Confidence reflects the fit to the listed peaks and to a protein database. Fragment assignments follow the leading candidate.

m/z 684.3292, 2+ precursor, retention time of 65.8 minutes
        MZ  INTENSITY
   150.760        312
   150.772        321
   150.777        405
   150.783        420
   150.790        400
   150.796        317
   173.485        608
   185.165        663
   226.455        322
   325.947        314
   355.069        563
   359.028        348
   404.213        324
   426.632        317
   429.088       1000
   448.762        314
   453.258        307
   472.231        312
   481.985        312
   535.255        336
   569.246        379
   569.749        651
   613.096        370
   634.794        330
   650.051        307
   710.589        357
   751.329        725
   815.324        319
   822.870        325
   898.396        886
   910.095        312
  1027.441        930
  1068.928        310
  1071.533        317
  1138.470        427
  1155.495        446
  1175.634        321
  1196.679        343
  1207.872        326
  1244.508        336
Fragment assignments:
404.213 → y_3
535.255 → y_4
751.329 → y_6
898.396 → y_7
1027.441 → y_8
1155.495 → y_9
634.794 → y_10(2+)
1138.470 → y_9-NH3
569.246 → y_9-H2O(2+)
185.165 → a_2
Putative peptide: VLQEFSEMQEK [99%]
PTMs: none | Molecular formula: C59H94N14O21S | Calculated monoisotopic mass: 1366.6439 Da | Bonds covered: 7 of 10 | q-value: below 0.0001 | From protein: Uncharacterized protein (CHLRE_09g405400v5, A8J814) | Protein positions: 9-19 | Organism: Chlamydomonas reinhardtii | Measured neutral mass: 1366.644 Da

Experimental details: This sample is of Chlamydomonas reinhardtii origin. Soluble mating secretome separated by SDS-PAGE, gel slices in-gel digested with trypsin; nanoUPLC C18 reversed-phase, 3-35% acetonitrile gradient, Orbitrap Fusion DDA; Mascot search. Recorded for this sample: material: soluble secretome of mating gametes; extract: SDS-PAGE gel slice, tryptic digest. Digestion enzyme: trypsin. Mass spectrometer: Orbitrap Fusion.